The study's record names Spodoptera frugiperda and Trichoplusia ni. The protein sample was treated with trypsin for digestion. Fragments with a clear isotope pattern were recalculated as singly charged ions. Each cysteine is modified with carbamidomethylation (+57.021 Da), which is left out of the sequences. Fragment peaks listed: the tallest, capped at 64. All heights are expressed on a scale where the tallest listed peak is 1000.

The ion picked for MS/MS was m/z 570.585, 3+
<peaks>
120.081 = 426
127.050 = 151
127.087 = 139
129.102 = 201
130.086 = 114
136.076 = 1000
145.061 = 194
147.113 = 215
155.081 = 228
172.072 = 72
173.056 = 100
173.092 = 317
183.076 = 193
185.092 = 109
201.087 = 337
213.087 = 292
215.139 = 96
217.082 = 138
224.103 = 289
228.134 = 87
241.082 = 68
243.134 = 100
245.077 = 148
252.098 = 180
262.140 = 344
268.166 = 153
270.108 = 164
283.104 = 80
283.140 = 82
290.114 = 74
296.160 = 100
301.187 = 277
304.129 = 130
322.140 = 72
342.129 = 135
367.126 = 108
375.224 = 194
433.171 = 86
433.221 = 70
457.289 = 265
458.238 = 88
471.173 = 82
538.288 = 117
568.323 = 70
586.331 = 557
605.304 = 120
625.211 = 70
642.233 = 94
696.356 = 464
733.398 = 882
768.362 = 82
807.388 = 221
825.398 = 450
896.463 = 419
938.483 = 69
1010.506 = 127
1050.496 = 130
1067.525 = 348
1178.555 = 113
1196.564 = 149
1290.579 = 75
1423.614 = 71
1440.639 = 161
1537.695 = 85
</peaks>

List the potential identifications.
1. DGPDEEGNYFERPGK | high

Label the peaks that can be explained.
y1	147.113
y3	301.187
y4	457.289
y5	586.331
y6	733.398
y7	896.463
y8	1010.506
y9	1067.525
y10	1196.564
y12	1440.639
y13	1537.695
b2	173.056
b3	270.108
y1-H2O	129.102
y1-NH3	130.086
y5-H2O	568.323
y9-NH3	1050.496
y10-H2O	1178.555
y12-NH3	1423.614
b3-H2O	252.098
b4-H2O	367.126
b6-H2O	625.211
a2	145.061
int. GP-CO	127.087
int. GP	155.081
int. GN	172.072
int. PD-CO	185.092
int. PD	213.087
int. DE-CO	217.082
int. DE	245.077
int. PDE	342.129
int. FER	433.221
int. PDEE	471.173
int. PDEEGN	642.233
immonium F	120.081
immonium Y	136.076

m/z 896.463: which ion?
It is y7 at m/z 896.463: the last 7 residues (YFERPGK), charge 1+.